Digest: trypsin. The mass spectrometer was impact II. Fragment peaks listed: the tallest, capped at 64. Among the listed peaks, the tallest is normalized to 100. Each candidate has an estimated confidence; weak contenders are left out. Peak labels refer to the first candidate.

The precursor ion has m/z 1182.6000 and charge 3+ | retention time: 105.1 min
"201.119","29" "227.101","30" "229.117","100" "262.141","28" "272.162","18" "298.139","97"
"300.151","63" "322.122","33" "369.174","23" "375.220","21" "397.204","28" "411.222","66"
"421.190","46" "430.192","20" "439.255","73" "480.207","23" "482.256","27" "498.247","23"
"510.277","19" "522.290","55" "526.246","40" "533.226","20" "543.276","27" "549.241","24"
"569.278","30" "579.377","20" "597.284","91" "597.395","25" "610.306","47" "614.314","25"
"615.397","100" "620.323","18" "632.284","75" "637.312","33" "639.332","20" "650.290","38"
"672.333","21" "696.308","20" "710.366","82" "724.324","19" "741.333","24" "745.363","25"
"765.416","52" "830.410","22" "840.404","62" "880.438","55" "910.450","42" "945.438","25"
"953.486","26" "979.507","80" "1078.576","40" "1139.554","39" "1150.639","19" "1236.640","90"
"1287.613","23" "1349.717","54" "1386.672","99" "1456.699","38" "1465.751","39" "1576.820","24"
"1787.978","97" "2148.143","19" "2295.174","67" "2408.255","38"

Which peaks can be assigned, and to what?
262.141 y2 +DK, 375.220 y3 +L, 522.290 y4 +F, 637.312 y5 +D, 765.416 y6 +K, 880.438 y7 +D, 979.507 y8 +V, 1078.576 y9 +V, 1236.640 y11 +SA, 1349.717 y12 +I, 1787.978 y16, 229.117 b2 +VE, 300.151 b3 +A, 397.204 b4 +P, 526.246 b5 +E, 597.284 b6 +A, 710.366 b7 +L, 1139.554 b11, 1456.699 b14 +LFG, 610.306 y11-NH3²⁺, 201.119 a2, 272.162 a3, 227.101 int. PE, 298.139 int. EAP, 369.174 int. APEA, 411.222 int. PEAL, 430.192 int. SENV, 439.255 int. PLLD

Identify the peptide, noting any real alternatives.
1. VEAPEALSENVLFGMGNPLLDISAVVDKDFLDK: 99%

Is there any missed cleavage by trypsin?
Yes, 1; the enzyme did not cut after K28.

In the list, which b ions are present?
b2, b3, b4, b5, b6, b7, b11 and b14.

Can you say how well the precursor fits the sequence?
Against the calculated m/z of 1182.6076, the error is -6.5 ppm.

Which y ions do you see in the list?
y2, y3, y4, y5, y6, y7, y8, y9, y11, y12 and y16.